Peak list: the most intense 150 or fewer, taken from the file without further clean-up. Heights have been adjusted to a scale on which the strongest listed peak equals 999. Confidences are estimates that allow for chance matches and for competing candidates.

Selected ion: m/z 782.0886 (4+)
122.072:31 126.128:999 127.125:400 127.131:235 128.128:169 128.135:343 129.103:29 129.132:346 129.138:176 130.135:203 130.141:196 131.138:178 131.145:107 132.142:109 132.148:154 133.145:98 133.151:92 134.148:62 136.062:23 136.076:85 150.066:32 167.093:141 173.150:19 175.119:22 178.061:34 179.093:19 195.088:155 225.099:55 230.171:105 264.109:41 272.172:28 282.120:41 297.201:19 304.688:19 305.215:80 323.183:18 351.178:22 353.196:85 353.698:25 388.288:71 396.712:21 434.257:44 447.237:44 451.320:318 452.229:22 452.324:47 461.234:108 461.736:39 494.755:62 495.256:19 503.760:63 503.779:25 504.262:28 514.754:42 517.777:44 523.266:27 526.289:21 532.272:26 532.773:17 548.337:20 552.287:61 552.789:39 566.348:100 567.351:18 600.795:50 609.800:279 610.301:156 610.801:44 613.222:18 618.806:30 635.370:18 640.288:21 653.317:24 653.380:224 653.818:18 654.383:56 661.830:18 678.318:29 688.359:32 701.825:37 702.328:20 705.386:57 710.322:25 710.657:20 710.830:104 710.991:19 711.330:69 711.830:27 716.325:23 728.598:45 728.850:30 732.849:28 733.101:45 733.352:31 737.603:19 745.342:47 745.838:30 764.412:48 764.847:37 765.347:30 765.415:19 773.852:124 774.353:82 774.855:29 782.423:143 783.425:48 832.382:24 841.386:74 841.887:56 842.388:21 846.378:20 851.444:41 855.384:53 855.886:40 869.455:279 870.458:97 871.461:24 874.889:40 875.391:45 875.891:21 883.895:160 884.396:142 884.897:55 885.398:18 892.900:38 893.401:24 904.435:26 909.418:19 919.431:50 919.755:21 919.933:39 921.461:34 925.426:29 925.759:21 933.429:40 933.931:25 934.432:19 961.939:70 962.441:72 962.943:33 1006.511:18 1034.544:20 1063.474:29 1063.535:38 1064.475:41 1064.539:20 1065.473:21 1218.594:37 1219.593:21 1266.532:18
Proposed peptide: [TMTpro]-ERDSELS[Phospho]DSDS[Phospho]GYGVGHSESDK[TMTpro] picked at isotope +1
Assignment confidence: uncertain
Close rivals: [TMTpro]-ERDSELS[Phospho]DSDSGY[Phospho]GVGHSESDK[TMTpro] picked at isotope +1 [outside chance]; [TMTpro]-ERDSELSDS[Phospho]DS[Phospho]GYGVGHSESDK[TMTpro] picked at isotope +1 [outside chance]
Protein match: E3 ubiquitin-protein ligase UHRF1 (Uhrf1, Q8VDF2) | Residues: 85-106 | Taxon: Mus musculus | Measured neutral mass: 3124.325 Da (M+1 peak)
Assignments (top candidate):
451.320 y1
566.348 y2
653.380 y3
869.455 y5
1006.511 y6
503.760 y6 2+
1063.535 y7
532.272 y7 2+
434.257 b1
705.386 b3
353.196 b3 2+
396.712 b4 2+
921.461 b5
461.234 b5 2+
1034.544 b6
517.777 b6 2+
548.337 y2-H2O
635.370 y3-H2O
764.412 y4-H2O
851.444 y5-H2O
494.755 y6-H2O 2+
523.266 y7-H2O 2+
688.359 b3-NH3
904.435 b5-NH3
452.229 b5-H2O 2+
552.287 b7-H3PO4 2+
1218.594 b8-H3PO4
609.800 b8-H3PO4 2+
653.317 b9-H3PO4 2+
710.830 b10-H3PO4 2+
167.093 internal-GH-CO
195.088 internal-GH
225.099 internal-HS
264.109 internal-GHS-H2O
282.120 internal-GHS
351.178 internal-GVGH
136.076 imm. Y
305.215 cleaved tag
126.128 tag reporter
127.125 tag reporter
127.131 tag reporter
128.128 tag reporter
128.135 tag reporter
129.132 tag reporter
129.138 tag reporter
130.135 tag reporter
130.141 tag reporter
131.138 tag reporter
131.145 tag reporter
132.142 tag reporter
132.148 tag reporter
133.145 tag reporter
133.151 tag reporter
134.148 tag reporter
353.698 b3 2+ iso1
452.324 y1 iso1
461.736 b5 2+ iso1
495.256 y6-H2O 2+ iso1
504.262 y6 2+ iso1
532.773 y7 2+ iso1
552.789 b7-H3PO4 2+ iso1
567.351 y2 iso1
610.301 b8-H3PO4 2+ iso1
610.801 b8-H3PO4 2+ iso2
653.818 b9-H3PO4 2+ iso1
654.383 y3 iso1
711.330 b10-H3PO4 2+ iso1
711.830 b10-H3PO4 2+ iso2
765.415 y4-H2O iso1
870.458 y5 iso1
871.461 y5 iso2
1064.539 y7 iso1
1219.593 b8-H3PO4 iso1

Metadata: Sampled organism(s): Mus musculus. Sample conditions: run type: fraction series; material: leukemia cells from xenograft; health: CRLF2-rearranged Ph-like B-cell acute lymphoblastic leukemia; treatment: ruxolitinib in vivo; extract: TiO2 phosphopeptide enrichment; mixed channels: ruxolitinib 0, 3, 7, 28, 56 days in two xenograft models; fraction: 5. Digest: trypsin. The instrument in this experiment was Q Exactive HF; ions were fragmented by HCD.